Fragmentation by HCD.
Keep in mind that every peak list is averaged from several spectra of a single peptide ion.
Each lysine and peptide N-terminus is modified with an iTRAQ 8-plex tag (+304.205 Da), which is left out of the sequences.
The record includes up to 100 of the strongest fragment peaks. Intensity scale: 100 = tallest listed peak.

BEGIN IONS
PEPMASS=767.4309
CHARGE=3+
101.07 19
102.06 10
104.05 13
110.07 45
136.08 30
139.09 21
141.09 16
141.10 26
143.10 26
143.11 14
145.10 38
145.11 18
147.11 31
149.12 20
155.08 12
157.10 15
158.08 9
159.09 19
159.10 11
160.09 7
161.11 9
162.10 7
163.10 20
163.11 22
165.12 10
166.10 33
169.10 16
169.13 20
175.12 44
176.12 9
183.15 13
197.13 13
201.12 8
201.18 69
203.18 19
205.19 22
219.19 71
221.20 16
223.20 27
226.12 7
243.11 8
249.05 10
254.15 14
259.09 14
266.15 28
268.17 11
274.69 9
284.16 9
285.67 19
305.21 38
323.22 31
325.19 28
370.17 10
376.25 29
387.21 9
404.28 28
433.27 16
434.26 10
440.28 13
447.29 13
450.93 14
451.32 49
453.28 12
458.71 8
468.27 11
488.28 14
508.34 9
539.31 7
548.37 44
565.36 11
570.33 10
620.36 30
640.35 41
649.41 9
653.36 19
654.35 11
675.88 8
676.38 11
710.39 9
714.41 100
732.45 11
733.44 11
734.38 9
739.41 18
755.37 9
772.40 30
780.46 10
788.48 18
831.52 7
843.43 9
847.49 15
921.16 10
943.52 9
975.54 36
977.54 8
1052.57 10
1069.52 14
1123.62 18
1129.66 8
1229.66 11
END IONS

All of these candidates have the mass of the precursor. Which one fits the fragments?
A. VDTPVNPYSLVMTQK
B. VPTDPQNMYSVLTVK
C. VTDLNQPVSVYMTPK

Option C. Matched b and y ions: 3 for A, 2 for B and 11 for C.

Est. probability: 99%
What each peak is: y1 451.32 | y2 548.37 | cleaved tag 305.21 | b6 975.54 | Y immonium 136.08 | b3 620.36 | b1 404.28 | Q immonium 101.07 | b5 847.49 | M immonium 104.05 | b4 733.44 | y4 780.46 | y3 649.41 | y2++ 274.69 | y5 943.52